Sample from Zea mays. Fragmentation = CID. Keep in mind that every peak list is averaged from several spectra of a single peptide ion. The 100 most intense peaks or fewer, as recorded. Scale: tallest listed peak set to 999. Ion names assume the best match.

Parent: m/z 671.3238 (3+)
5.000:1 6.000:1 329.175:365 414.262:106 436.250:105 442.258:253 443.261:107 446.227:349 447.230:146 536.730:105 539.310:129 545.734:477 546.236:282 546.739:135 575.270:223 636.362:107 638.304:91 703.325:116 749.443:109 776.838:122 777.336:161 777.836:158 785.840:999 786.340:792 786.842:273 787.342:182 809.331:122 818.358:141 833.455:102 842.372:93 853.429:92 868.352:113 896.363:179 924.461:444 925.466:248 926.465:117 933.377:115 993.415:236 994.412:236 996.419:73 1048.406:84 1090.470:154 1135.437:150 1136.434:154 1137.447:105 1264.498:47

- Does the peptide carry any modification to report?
  None to report.

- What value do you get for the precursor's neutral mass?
  With 1.00728 as the proton mass, (m/z − 1.00728) × 3 = 2010.950 Da.

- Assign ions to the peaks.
  446.227 y4
575.270 y5
703.325 y6
818.358 y7
933.377 y8
1048.406 y9
1135.437 y10
785.840 y14²⁺
842.372 y15²⁺
329.175 b3
442.258 b4
539.310 b5
636.362 b6
749.443 b7
776.838 y14-H2O²⁺
777.336 y14-NH3²⁺
414.262 a4
436.250 int. PPLQ
638.304 int. PPLQSD
443.261 b4 13C
447.230 y4 13C
777.836 y14-NH3²⁺ 13C
786.340 y14²⁺ 13C
786.842 y14²⁺ 13C2
787.342 y14²⁺ 13C3
1136.434 y10 13C
1137.447 y10 13C2

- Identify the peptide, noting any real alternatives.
    SQLLPPLQSDDDQEPSSR	near certain